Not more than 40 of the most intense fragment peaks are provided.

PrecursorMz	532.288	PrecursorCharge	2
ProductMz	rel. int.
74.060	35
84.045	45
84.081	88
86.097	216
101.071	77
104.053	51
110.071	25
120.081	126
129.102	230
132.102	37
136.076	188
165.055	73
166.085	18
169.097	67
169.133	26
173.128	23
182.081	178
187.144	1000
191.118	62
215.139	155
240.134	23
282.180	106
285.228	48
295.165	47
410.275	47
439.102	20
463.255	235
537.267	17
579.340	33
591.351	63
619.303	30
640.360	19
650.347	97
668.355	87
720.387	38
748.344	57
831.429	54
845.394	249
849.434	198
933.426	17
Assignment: TIEEKPALY
Estimated confidence: very high
Mods: none
Calculated mass: 1062.5597 Da
Explained intensity: 66%
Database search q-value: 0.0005
Source protein: Uncharacterized protein KIAA0232 (KIAA0232, Q92628)
Location: 263-271
Protein's organism: Homo sapiens
Measured neutral mass: 1062.561 Da
Fragment ions: a2 (187.144), y4 (463.255), Imm-L/I (86.097), y7 (849.434), Imm-Y (136.076), y1 (182.081), b2 (215.139), internal-PAL (282.180), Imm-K-NH3 (84.081), internal-PA (169.097), y5 (591.351), y7-H2O (831.429), internal-KPAL (410.275), y2 (295.165), Imm-E-H2O (84.045), y6 (720.387), a1 (74.060)

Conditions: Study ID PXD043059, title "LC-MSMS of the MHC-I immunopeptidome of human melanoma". Sampled organism(s): Homo sapiens. Sample details: extract: MHC class I immunoprecipitated peptides. No digest: the peptides were measured without adding a protease. Recorded on orbitrap.